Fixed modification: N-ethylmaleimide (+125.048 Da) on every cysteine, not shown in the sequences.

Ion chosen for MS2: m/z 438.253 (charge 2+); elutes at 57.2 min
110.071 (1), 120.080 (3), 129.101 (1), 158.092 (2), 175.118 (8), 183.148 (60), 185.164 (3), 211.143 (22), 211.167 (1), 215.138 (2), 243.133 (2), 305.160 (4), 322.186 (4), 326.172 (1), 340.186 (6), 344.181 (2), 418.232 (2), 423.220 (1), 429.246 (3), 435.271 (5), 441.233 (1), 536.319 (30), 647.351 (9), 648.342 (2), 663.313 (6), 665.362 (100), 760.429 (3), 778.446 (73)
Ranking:
  PLETLFR (99%)
Mods: none | Molecular formula: C41H66N10O11 | Cleavages seen: 6 of 6 | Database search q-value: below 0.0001 | Observed mass: 874.491 Da | Stretches of unproven order: none
Identified fragments: immonium F at 120.080, y1-NH3 at 158.092, y1 at 175.118, a2 at 183.148, b2 at 211.143, internal TL at 215.138, internal LE at 243.133, y2-NH3 at 305.160, y2 at 322.186, internal LET-H2O at 326.172, b3 at 340.186, internal LET at 344.181, b4-H2O at 423.220, precursor-H2O++ at 429.246, y3 at 435.271, b4 at 441.233, y4 at 536.319, y5-H2O at 647.351, y5-NH3 at 648.342, y5 at 665.362, y6-H2O at 760.429, y6 at 778.446

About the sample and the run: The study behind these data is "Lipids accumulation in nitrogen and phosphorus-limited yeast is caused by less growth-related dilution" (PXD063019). Organisms in this study: Yarrowia lipolytica and Rhodotorula toruloides. Experimental condition: strain: IFO0880; material: cells; method: label-free data-dependent acquisition, Orbitrap Fusion Lumos. Peptides were generated by digestion with trypsin. Peptides were fragmented with HCD.